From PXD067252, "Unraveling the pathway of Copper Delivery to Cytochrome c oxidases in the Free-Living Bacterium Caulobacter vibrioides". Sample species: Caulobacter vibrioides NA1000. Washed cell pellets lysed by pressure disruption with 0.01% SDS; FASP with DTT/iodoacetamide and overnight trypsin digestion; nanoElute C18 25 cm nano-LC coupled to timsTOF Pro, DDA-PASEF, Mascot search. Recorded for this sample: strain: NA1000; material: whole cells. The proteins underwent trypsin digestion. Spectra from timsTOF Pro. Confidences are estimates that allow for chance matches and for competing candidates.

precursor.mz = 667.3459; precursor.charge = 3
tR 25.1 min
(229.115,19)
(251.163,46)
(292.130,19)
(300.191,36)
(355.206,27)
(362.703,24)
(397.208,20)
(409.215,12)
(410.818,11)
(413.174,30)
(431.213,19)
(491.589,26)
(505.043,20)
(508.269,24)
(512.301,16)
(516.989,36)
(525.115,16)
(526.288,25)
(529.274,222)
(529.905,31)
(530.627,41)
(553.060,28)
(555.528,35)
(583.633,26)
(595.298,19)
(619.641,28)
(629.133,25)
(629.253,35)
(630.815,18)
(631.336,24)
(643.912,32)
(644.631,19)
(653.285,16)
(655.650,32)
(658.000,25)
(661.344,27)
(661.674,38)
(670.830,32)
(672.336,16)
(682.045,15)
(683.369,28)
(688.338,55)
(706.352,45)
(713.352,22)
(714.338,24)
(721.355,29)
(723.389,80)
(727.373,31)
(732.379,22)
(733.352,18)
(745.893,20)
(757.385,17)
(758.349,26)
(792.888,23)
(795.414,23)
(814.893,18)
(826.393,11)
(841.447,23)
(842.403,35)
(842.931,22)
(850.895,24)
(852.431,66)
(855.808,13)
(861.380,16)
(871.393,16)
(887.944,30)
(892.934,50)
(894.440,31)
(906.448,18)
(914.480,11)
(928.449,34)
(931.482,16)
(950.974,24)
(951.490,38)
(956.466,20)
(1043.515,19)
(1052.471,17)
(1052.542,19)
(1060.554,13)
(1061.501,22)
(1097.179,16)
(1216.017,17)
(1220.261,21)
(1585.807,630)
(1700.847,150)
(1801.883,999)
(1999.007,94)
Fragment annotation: 1801.883: y16; 1585.807: y14; 1700.847: y15; 723.389: y6; 688.338: y12++; 892.934: y16-NH3++; 706.352: y6-NH3; 661.674: precursor-NH3+++; 300.191: b3; 842.403: y15-NH3++; 355.206: y3; 661.344: precursor-H2O+++; 526.288: internal PIDTV; 950.974: y17++; 397.208: b4-H2O; 1043.515: y9-NH3; 630.815: y11++; 814.893: b15-NH3++; 931.482: y8
Interpretation: VVTDPIDTVEAHPDRHAK [almost certain, 99%]
Modifications: none | Molecular formula: C86H138N26O29 | Calculated monoisotopic mass: 1999.0123 Da | Precursor mass error: +1.8 ppm | Share of listed intensity explained: 55% | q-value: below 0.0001 | Protein match: Bifunctional protein PutA (putA, A0A0H3C5Q1) | Residues: 482-499 | Protein's organism: Caulobacter vibrioides | Neutral mass: 1999.016 Da | Order not fixed by the main ion series: P5-I6, T8-E10, A11-H12, P13-R15, H16-K18